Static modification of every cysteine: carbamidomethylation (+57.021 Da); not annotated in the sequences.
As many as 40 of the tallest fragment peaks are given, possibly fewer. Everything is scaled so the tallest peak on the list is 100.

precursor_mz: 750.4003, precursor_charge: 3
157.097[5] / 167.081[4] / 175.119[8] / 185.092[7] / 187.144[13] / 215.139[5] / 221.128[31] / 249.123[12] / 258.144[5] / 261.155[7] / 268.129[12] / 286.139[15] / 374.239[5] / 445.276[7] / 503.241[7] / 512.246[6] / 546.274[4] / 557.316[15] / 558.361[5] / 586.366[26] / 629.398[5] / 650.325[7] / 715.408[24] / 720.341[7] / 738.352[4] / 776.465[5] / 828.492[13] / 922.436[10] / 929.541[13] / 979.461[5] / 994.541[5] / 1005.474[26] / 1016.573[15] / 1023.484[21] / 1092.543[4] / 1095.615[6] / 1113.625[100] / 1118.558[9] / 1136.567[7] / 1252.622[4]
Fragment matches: 175.119 (y1), 586.366 (y5), 715.408 (y6), 828.492 (y7), 929.541 (y8), 1016.573 (y9), 1113.625 (y10), 557.316 (y10²⁺), 286.139 (b3), 650.325 (b6), 922.436 (b9), 1023.484 (b10), 512.246 (b10²⁺), 1136.567 (b11), 1095.615 (y10-H2O), 268.129 (b3-H2O), 1005.474 (b10-H2O), 503.241 (b10-H2O²⁺), 1118.558 (b11-H2O), 258.144 (a3), 157.097 (int PS-CO), 167.081 (int PS-H2O), 185.092 (int PS), 187.144 (int TI-CO), 215.139 (int TI)
Match: DGILNHTGNTIPSTLEGQIIR (confidence 99%)
Elemental formula: C96H161N29O33
Backbone bonds with an ion: 11 of 20
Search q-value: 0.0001
Residues whose order the peaks leave open: D1-I3, L4-H6, T7-N9, G17-I20
Probable co-eluting peptide: TFEEAM[+15.9949]FALALNK [z=2] - 249.123 (b2), 261.155 (y2), 374.239 (y3), 445.276 (y4), 558.361 (y5), 629.398 (y6), 776.465 (y7), 994.541 (y9), 1252.622 (y11)

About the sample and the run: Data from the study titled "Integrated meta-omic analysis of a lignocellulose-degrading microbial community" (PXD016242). Cleavage enzyme: trypsin. Instrument used: Q Exactive. Fragmentation used: HCD.